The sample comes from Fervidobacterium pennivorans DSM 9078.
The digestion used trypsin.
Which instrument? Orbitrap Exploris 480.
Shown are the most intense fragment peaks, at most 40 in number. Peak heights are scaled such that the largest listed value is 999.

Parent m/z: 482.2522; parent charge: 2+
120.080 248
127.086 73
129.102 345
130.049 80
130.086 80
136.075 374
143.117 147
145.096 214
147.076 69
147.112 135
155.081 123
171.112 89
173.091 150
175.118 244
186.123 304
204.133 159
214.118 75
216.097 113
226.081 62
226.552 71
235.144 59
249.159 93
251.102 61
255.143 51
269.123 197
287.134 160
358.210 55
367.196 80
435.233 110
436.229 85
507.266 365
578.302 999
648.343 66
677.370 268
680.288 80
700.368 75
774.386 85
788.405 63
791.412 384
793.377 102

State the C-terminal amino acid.
Arginine, symbol R.

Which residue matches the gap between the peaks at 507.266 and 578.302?
The match is alanine (A): gap 71.036, residue mass 71.037.

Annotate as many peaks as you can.
175.118 -> y1 +R; 436.229 -> y3 +NF; 507.266 -> y4 +A; 578.302 -> y5 +A; 677.370 -> y6 +V; 791.412 -> y7 +N; 173.091 -> b2 +AT; 287.134 -> b3 +N; 774.386 -> y7-NH3; 155.081 -> b2-H2O; 269.123 -> b3-H2O; 145.096 -> a2; 143.117 -> internal-VA-CO; 171.112 -> internal-VA; 186.123 -> internal-NV-CO; 214.118 -> internal-NV; 216.097 -> internal-TN; 120.080 -> imm. F

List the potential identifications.
ATNVAANFR, probability 99%

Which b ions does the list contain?
b2 and b3.